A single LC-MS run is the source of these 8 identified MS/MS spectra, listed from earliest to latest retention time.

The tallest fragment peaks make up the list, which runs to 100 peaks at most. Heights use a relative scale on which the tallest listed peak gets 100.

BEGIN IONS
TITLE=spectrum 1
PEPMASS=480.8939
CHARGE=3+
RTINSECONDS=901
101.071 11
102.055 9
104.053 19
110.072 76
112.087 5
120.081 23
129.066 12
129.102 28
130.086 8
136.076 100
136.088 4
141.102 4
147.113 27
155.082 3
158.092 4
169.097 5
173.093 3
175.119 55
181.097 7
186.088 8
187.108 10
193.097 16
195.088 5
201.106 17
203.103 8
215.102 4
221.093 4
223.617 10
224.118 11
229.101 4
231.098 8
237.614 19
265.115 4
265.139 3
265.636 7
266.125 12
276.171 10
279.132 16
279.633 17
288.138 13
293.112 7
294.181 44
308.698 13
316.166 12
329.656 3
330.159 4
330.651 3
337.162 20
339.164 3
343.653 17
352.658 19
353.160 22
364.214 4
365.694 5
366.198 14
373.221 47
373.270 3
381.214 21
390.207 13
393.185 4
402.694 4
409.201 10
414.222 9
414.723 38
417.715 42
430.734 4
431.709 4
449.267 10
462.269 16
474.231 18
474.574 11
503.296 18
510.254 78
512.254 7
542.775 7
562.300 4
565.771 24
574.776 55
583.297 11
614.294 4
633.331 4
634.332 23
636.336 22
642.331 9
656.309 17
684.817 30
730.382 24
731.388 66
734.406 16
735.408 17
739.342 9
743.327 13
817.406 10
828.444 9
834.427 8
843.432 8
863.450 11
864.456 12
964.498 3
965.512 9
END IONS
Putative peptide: AGYEGQPGYEGRR at M+1 (confidence 99%)
Elemental formula: C61H90N20O21
Measured neutral mass: 1439.660 Da (M+1 peak)
Fragment ions: 136.076 Y immonium, 510.254 y9^2+, 574.776 y10^2+, 175.119 y1, 417.715 y7^2+, 684.817 y12^2+, 565.771 y10-18^2+, 656.309 y11^2+, 129.066 b2, 101.071 a2, 409.201 y7-17^2+, 102.055 E immonium, 834.427 y7, 112.087 R-17 immonium, 158.092 y1-17

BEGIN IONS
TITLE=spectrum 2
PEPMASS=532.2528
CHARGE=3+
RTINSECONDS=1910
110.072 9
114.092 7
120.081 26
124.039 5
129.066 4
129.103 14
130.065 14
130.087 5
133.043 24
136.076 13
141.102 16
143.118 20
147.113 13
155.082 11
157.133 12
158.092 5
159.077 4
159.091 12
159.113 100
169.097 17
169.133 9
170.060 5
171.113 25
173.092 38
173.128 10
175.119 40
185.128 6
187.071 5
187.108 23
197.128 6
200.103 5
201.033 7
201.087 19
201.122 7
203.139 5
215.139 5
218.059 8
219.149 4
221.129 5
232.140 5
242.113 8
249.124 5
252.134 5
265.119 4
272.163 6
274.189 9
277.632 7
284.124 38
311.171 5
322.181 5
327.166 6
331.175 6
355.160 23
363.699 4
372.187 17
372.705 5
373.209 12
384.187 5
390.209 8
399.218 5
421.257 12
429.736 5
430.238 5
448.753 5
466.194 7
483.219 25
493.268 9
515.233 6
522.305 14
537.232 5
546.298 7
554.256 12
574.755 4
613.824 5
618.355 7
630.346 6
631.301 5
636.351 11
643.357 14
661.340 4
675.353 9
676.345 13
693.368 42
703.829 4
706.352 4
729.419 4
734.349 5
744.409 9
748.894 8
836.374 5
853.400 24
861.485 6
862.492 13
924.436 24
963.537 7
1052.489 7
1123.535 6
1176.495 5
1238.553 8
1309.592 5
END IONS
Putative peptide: SVPADAQAC(+57.02)GNTFVR at M+2 (confidence 90%)
Elemental formula: C66H105N21O23S
Measured neutral mass: 1593.737 Da (M+2 peak)
Fragment ions: 159.113 a2, 693.368 y6, 175.119 y1, 284.124 internal PAD, 120.081 F immonium, 483.219 internal PADAQ, 853.400 y7, 133.043 C(cam) immonium, 924.436 y8, 187.108 b2, 355.160 internal PADA, 169.097 b2-18, 522.305 y4, 676.345 y6-17, 554.256 internal PADAQA, 421.257 y3, 636.351 y5, 274.189 y2, 675.353 y6-18, 1238.553 y11, 1052.489 y9, 1123.535 y10, 836.374 y7-17, 158.092 y1-17, 1309.592 y12, 703.829 y13^2+

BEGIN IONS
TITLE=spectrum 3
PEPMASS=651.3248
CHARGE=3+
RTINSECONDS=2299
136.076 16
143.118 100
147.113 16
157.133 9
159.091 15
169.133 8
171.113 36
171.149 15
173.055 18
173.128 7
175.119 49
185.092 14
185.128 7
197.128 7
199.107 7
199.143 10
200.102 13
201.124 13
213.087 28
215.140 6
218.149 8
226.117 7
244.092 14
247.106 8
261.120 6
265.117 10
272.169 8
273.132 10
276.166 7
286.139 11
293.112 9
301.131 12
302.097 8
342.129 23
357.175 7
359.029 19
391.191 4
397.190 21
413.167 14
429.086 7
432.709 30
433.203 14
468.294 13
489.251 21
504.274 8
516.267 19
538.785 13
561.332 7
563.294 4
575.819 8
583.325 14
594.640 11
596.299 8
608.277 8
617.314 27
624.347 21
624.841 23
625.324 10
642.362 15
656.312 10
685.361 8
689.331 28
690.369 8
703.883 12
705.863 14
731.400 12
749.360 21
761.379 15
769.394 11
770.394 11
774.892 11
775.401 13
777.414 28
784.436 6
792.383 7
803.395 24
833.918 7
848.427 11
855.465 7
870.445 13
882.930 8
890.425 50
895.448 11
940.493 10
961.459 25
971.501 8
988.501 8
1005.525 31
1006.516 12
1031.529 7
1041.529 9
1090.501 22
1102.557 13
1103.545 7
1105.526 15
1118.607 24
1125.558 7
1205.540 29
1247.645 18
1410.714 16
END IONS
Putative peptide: GLDGAQYEIDLSEKNATK (confidence 98%)
Elemental formula: C83H134N22O32
Measured neutral mass: 1950.953 Da
Fragment ions: 143.118 a2, 171.113 b2, 1005.525 y9, 777.414 y7, 1118.607 y10, 1247.645 y11, 147.113 y1, 136.076 Y immonium, 1410.714 y12, 761.379 y13-17^2+, 244.092 internal DGA, 705.863 y12^2+, 286.139 b3, 882.930 y16-17^2+, 988.501 y9-17, 690.369 y6, 272.169 y5-18^2+, 561.332 y5, 357.175 internal LDGA, 833.918 y15^2+

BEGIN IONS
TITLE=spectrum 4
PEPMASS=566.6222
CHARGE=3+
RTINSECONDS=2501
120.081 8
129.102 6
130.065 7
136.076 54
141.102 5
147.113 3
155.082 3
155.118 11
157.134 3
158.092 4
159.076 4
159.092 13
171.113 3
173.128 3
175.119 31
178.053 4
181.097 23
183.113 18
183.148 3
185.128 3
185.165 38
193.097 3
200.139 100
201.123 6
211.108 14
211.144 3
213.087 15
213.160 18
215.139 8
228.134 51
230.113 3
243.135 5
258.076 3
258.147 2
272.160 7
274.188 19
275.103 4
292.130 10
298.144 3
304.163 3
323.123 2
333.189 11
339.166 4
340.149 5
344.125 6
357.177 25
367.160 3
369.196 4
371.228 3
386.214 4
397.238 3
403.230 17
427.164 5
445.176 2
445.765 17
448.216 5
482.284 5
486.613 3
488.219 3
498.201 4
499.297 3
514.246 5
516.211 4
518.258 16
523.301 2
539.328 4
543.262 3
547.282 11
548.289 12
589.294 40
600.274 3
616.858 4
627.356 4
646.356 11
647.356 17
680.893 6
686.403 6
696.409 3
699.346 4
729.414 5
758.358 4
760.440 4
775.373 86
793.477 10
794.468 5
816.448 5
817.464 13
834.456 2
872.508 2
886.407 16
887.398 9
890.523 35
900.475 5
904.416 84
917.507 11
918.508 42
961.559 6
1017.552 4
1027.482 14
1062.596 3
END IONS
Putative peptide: YQPDMTAPPTLLGHR at M+1 (confidence 98%)
Elemental formula: C75H117N21O22S
Measured neutral mass: 1696.845 Da (M+1 peak)
Fragment ions: 136.076 Y immonium, 890.523 y8, 175.119 y1, 445.765 y8^2+, 292.130 b2, 961.559 y9, 482.284 y4, 275.103 b2-17, 369.196 y3, 158.092 y1-17, 397.238 y7^2+, 696.409 y6, 872.508 y8-18

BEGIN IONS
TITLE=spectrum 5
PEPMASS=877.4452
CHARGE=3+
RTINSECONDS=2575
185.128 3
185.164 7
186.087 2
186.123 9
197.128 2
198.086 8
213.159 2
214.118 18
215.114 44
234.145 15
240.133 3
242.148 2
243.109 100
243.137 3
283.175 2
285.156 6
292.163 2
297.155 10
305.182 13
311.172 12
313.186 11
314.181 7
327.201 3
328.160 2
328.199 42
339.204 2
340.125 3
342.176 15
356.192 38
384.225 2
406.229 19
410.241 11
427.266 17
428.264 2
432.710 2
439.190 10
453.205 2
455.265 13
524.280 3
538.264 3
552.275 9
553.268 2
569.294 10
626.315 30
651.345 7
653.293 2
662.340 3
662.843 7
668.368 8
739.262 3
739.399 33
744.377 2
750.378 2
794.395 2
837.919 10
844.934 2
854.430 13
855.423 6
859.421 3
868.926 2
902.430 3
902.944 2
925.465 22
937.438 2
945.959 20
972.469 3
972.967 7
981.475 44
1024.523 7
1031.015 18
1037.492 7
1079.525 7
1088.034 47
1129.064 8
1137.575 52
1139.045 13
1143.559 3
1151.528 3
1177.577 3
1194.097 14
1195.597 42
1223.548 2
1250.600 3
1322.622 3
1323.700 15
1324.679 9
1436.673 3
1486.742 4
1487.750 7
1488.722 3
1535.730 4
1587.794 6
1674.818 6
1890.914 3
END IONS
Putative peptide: GGGAIVNVASESTYKGNVADIGYTASK at M+1 (confidence 99%)
Elemental formula: C113H181N31O41
Measured neutral mass: 2629.314 Da (M+1 peak)
Fragment ions: 243.109 b4, 1137.575 y22^2+, 1088.034 y21^2+, 215.114 a4, 981.475 y19^2+, 328.199 a5, 1195.597 y12, 356.192 b5, 739.399 b9, 626.315 y6, 925.465 y9, 945.959 b20^2+, 406.229 y4, 1031.015 b22^2+, 214.118 internal VN, 427.266 a6, 342.176 internal GNVA, 1323.700 y13, 234.145 y2, 1194.097 y23^2+, 455.265 b6, 305.182 y3, 854.430 y8, 313.186 internal VNV, 837.919 y16^2+, 569.294 b7, 552.275 b7-17, 186.123 internal KG, 1129.064 y22-17^2+, 668.368 b8, 1487.750 y14 isotope, 651.345 b8-17, 1024.523 y10, 662.843 y13^2+ isotope, 972.967 y19-17^2+, 1079.525 y21-17^2+, 185.164 internal IV-28, 1674.818 y16, 285.156 internal NVA, 1587.794 y15, 1486.742 y14, 185.128 internal AI, 972.469 y19-18^2+, 902.430 y17^2+, 662.340 y13^2+, 1890.914 b20, 327.201 internal IVN, 1143.559 b13, 1177.577 y12-18, 242.148 internal GAI, 186.087 internal GGA, 937.438 b20-17^2+, 794.395 y15^2+, 384.225 internal VNVA, 292.163 internal YK, 213.159 internal IV

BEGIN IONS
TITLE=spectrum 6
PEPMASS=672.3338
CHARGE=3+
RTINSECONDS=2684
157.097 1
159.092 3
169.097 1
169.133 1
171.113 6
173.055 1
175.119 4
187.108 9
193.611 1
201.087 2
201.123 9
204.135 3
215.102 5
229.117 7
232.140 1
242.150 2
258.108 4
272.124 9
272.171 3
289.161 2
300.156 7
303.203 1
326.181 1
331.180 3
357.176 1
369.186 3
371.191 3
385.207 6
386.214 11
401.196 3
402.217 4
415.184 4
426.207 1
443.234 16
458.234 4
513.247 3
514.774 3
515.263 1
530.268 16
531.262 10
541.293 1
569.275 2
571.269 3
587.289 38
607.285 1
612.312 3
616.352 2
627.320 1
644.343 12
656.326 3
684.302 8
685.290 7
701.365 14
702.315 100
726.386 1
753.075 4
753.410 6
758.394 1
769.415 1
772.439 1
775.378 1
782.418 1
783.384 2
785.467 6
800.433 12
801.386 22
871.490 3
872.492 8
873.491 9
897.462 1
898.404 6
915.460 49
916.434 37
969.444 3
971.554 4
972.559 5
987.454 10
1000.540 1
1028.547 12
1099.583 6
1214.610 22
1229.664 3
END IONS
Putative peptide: KMAAELGVDLADVN(+0.98)GSGPGGR (confidence 90%)
Elemental formula: C83H139N25O31S
Measured neutral mass: 2013.980 Da
Fragment ions: 702.315 y8, 915.460 b9, 587.289 y7, 1214.610 b12, 801.386 y9, 443.234 y5, 530.268 y6, 701.365 b7, 644.343 b6, 1028.547 b10, 800.433 b8, 386.214 y4, 531.262 b5, 987.454 y11, 187.108 internal VD-28, 201.123 internal DL-28, 272.124 internal AAE, 684.302 y8-18, 685.290 y8-17, 300.156 internal ELG, 229.117 internal DL, 385.207 internal AAEL, 171.113 internal LG, 898.404 y10-18, 1099.583 b11, 215.102 internal VD, 415.184 internal DLAD, 458.234 b9^2+, 175.119 y1, 402.217 b4, 401.196 y9^2+, 371.191 internal AELG, 369.186 y4-17, 514.774 b10^2+, 513.247 b5-18, 969.444 y11-18, 331.180 b3, 201.087 internal AE, 289.161 y3, 569.275 y7-18, 616.352 a6, 426.207 y5-17, 541.293 b11-18^2+, 157.097 internal GV, 193.611 y4^2+, 173.055 internal N(+0.98)G, 772.439 a8, 627.320 b6-17, 232.140 y2, 782.418 b8-18

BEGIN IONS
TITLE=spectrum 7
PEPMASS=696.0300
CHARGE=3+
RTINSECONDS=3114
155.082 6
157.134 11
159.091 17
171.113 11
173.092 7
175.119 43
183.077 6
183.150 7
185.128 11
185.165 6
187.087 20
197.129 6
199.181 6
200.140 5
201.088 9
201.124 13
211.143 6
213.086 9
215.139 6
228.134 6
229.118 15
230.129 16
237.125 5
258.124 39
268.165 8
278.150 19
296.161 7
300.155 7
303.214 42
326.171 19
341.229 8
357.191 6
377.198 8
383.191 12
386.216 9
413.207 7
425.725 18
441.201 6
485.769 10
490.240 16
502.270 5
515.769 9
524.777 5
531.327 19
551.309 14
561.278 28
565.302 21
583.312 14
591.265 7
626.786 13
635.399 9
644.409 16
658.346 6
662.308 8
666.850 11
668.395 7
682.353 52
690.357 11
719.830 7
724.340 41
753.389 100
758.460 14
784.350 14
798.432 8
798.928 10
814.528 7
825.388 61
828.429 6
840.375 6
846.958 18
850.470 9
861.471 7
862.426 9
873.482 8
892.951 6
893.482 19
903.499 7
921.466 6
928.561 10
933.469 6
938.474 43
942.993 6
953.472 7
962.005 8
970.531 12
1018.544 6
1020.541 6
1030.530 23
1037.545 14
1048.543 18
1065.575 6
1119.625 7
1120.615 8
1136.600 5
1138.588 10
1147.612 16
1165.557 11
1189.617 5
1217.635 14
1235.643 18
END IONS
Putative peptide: ALRPEDAPPTVLTYAWER at M+1 (confidence 99%)
Elemental formula: C95H145N25O28
Measured neutral mass: 2085.068 Da (M+1 peak)
Fragment ions: 753.389 b7, 825.388 y6, 682.353 b6, 175.119 y1, 938.474 y7, 724.340 y5, 258.124 internal AW, 561.278 y4, 1030.530 b10-18, 565.302 b11-18^2+, 278.150 internal PPT-18, 1048.543 b10, 425.725 b8^2+, 1235.643 y10, 159.091 W immonium, 490.240 y3, 230.129 internal AW-28, 1147.612 b11, 1037.545 y8, 1217.635 y10-18, 201.124 internal TV, 666.850 y11^2+, 185.128 b2, 157.134 a2, 1138.588 y9, 798.928 b15^2+ isotope, 515.769 b10-18^2+, 798.432 b15^2+, 341.229 b3, 377.198 b7^2+, 296.161 internal PPT, 197.129 internal LT-18, 1020.541 a10, 215.139 internal LT, 524.777 b10^2+

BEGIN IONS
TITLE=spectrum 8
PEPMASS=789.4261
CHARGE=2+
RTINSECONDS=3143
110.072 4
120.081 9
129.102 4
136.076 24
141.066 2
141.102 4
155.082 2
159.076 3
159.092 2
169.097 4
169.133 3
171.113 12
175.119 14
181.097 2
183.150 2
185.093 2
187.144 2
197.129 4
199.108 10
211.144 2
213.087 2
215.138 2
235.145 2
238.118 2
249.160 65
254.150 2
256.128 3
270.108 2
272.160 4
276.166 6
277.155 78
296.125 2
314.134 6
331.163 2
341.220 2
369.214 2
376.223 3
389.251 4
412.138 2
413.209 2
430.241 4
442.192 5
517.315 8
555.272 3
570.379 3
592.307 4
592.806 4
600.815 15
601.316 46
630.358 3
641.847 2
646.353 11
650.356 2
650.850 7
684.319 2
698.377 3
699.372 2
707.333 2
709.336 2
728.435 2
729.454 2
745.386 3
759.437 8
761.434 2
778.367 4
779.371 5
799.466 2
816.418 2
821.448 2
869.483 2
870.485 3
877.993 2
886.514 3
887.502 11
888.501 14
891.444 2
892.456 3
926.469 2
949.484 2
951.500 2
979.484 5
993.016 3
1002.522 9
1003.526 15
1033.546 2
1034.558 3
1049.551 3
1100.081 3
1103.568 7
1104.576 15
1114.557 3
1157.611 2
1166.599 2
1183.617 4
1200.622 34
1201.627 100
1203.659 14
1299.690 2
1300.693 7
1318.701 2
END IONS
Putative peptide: LYVPTDQLEQITR at M+2 (confidence 99%)
Elemental formula: C70H114N18O23
Measured neutral mass: 1576.838 Da (M+2 peak)
Fragment ions: 1201.627 y10 isotope, 277.155 b2, 249.160 a2, 601.316 y10^2+ isotope, 1200.622 y10, 136.076 Y immonium, 600.815 y10^2+, 1003.526 y8 isotope, 1104.576 y9 isotope, 888.501 y7 isotope, 175.119 y1, 171.113 internal PT-28, 887.502 y7, 646.353 y5, 199.108 internal PT, 1002.522 y8, 759.437 y6, 1300.693 y11 isotope, 1103.568 y9, 314.134 internal PTD, 276.166 y2, 442.192 internal PTDQ, 592.806 y10-17^2+ isotope, 592.307 y10-17^2+, 197.129 internal VP, 389.251 y3, 169.133 internal VP-28, 376.223 b3, 870.485 y7-18 isotope, 181.097 internal PT-18, 215.138 internal IT, 296.125 internal PTD-18, 1299.690 y11, 684.319 internal PTDQLE, 187.144 internal IT-28, 869.483 y7-18

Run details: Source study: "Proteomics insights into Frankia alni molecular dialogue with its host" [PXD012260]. organism=Frankia alni ACN14a. Sample details: strain: ACN14a. Cleaved with trypsin. Which instrument? Q Exactive.